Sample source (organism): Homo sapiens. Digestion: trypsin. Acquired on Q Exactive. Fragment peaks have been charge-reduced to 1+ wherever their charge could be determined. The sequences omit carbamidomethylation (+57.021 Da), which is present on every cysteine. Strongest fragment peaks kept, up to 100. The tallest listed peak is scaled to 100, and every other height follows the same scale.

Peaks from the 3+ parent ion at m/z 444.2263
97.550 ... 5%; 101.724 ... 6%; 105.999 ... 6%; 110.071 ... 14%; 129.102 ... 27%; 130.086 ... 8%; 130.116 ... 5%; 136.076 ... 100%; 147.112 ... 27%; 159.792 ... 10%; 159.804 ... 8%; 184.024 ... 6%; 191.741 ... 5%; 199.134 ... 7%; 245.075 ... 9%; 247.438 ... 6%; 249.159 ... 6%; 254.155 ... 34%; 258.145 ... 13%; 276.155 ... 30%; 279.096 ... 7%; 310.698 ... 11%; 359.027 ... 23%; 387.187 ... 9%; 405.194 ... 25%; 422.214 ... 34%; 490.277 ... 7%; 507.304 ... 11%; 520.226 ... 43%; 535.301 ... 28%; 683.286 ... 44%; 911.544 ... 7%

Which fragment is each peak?
147.11  y1+ +K
276.16  y2+ +E
405.19  y3+ +E
520.23  y4+ +D
683.29  y5+ +Y
422.21  b4+
535.30  b5+ +I
129.10  y1-H2O+
130.09  y1-NH3+
258.15  y2-H2O+
387.19  y3-H2O+
507.30  a5+
245.08  int DE
279.10  int YD
110.07  Imm-H
136.08  Imm-Y

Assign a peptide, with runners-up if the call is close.
INHGILYDEEK
Confidence: 99%

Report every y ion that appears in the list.
y1, y2, y3, y4 and y5.

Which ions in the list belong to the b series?
b4 and b5.